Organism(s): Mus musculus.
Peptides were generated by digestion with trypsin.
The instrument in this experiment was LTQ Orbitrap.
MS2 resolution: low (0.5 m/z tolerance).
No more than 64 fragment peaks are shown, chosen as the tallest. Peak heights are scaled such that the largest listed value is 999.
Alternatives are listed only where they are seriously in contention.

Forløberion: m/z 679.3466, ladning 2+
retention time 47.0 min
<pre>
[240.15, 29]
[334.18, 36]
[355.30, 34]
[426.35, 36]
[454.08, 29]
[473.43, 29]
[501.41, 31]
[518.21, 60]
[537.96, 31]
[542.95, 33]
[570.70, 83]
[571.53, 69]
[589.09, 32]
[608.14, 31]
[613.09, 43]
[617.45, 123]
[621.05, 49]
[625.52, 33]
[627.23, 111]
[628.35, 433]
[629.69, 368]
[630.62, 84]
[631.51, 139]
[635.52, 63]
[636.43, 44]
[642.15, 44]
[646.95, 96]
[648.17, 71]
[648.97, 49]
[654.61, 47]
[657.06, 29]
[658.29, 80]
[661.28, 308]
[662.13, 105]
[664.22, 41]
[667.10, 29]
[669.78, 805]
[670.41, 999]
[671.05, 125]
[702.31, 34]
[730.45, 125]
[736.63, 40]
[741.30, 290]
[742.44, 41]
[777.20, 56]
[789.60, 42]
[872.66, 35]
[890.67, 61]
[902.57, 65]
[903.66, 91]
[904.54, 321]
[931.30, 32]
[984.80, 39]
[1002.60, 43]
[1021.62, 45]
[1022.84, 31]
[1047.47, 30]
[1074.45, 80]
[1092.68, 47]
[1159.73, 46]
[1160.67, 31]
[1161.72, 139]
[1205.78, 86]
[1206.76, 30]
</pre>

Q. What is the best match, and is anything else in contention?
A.
1. VPSGLYLGTC(+57.02)ER(+6.02), probability 0.99

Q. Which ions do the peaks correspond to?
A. 628.35 -> y5, 741.30 -> y6, 904.54 -> y7, 1074.45 -> y9, 537.96 -> y9++, 1161.72 -> y10, 629.69 -> y11++, 617.45 -> b6, 730.45 -> b7, 1159.73 -> b11-H2O, 426.35 -> a5, 670.41 -> precursor-H2O++, 742.44 -> y6 iso1, 1160.67 -> b11-H2O iso1